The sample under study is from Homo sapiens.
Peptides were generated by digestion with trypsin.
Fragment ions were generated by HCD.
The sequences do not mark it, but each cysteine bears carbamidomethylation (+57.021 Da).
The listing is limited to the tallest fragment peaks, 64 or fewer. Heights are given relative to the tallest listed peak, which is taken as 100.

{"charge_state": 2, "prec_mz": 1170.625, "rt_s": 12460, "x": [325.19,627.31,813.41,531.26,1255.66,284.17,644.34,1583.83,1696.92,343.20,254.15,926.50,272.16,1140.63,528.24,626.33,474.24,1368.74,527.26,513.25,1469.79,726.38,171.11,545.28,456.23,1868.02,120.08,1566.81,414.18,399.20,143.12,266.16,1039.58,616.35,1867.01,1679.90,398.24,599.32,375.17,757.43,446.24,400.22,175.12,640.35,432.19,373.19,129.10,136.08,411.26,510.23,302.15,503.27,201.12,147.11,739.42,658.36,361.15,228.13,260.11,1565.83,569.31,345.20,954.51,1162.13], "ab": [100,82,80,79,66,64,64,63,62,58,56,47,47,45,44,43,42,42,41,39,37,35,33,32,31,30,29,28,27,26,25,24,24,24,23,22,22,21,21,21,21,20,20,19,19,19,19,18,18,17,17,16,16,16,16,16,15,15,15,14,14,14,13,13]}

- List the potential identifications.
  * AVTAMGILNTIDTLLSVVEDHK [0.99]

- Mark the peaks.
  147.11  y1
284.17  y2
399.20  y3
528.24  y4
627.31  y5
726.38  y6
813.41  y7
926.50  y8
1039.58  y9
1140.63  y10
1255.66  y11
1368.74  y12
1469.79  y13
1583.83  y14
1696.92  y15
1867.01  y17
171.11  b2
272.16  b3
343.20  b4
474.24  b5
531.26  b6
644.34  b7
757.43  b8
129.10  y1-H2O
266.16  y2-H2O
510.23  y4-H2O
1565.83  y14-H2O
1566.81  y14-NH3
1679.90  y15-NH3
254.15  b3-H2O
325.19  b4-H2O
456.23  b5-H2O
513.25  b6-H2O
626.33  b7-H2O
739.42  b8-H2O
954.51  b10-H2O
143.12  a2
446.24  a5
503.27  a6
616.35  a7
201.12  int VT
228.13  int LN
260.11  int AMG
302.15  int MGI
361.15  int TAMG
373.19  int AMGI
398.24  int GILN
1868.02  y17 isotope